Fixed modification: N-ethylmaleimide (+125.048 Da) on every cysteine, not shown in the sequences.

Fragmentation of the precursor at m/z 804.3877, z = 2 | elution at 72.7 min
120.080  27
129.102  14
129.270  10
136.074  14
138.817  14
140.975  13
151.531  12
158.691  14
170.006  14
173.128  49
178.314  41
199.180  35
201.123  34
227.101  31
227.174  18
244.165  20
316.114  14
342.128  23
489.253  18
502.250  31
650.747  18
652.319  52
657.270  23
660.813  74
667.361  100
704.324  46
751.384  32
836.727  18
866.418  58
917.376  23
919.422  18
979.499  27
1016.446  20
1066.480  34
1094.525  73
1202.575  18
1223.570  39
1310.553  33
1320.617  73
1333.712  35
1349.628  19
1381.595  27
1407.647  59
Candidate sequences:
- SISPEDLDVYWQR (prob. 99%)
Calculated mass: 1606.7627 Da
Precursor error: -1.2 ppm
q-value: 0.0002
Taxon: Rhodotorula toruloides
Stretches of unproven order: S1-I2, W11-R13
Fragment annotation: {"660.813": "y10++", "1320.617": "y10+", "1094.525": "y8+", "1407.647": "y11+", "866.418": "y6+", "652.319": "y4+", "173.128": "a2+", "704.324": "y11++", "1223.570": "y9+", "201.123": "b2+", "751.384": "y5+", "227.101": "internal-PE", "979.499": "y7+", "342.128": "internal-PED", "489.253": "y3+", "136.074": "immonium Y"}

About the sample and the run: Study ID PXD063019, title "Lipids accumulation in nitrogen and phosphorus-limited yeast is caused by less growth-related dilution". Species in the dataset: Yarrowia lipolytica and Rhodotorula toruloides. Recorded for this sample: strain: IFO0880; material: cells; method: label-free data-dependent acquisition, Orbitrap Fusion Lumos. Digestion enzyme: trypsin. Fragmentation mode: HCD.